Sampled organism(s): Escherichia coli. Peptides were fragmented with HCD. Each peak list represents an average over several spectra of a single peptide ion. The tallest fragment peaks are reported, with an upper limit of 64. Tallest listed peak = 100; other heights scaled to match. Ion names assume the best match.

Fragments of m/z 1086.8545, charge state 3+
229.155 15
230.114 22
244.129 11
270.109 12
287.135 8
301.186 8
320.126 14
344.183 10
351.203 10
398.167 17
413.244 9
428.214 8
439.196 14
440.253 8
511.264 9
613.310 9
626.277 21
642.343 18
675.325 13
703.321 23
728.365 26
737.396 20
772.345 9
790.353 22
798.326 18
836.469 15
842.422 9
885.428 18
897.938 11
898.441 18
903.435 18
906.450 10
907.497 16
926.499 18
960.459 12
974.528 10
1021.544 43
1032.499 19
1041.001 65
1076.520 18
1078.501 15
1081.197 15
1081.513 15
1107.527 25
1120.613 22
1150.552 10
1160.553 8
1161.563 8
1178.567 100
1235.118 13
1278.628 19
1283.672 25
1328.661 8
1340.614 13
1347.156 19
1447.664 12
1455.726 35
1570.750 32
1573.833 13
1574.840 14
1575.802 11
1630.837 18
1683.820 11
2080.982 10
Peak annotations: 351.203 [y(3)], 737.396 [y(6)], 836.469 [y(7)], 907.497 [y(8)], 1021.544 [y(9)], 1120.613 [y(10)], 1283.672 [y(11)], 642.343 [y(11)^2], 1455.726 [y(13)], 728.365 [y(13)^2], 1570.750 [y(14)], 842.422 [y(15)^2], 906.450 [y(16)^2], 2080.982 [y(19)], 1041.001 [y(19)^2], 1076.520 [y(20)^2], 1235.118 [y(23)^2], 1278.628 [y(24)^2], 1347.156 [y(25)^2], 320.126 [b(3)], 703.321 [b(6)], 790.353 [b(7)], 903.435 [b(8)], 960.459 [b(9)], 1107.527 [b(10)], 1178.567 [b(11)], 1447.664 [b(14)], 897.938 [y(16)-NH3^2], 772.345 [b(7)-H2O], 885.428 [b(8)-H2O], 1160.553 [b(11)-H2O], 675.325 [a(6)], 270.109 [PGD internal], 398.167 [PGDQ internal], 626.277 [PGDQLD internal], 898.441 [y(16)-NH3^2 iso1], 1161.563 [b(11)-H2O iso1]
Top hit: FDGFVHSIGFAPGDQLDGDYVNAVTREGFK, 99%
Mods: none
Molecular formula: C148H212N38O46
Calculated mass: 3257.5418 Da
Intensity explained: 70%
Bonds covered: 19 of 29
Order not fixed by the main ion series: F1-G3, F4-V5, P12-D14, G18-D19, T25-E27, G28-K30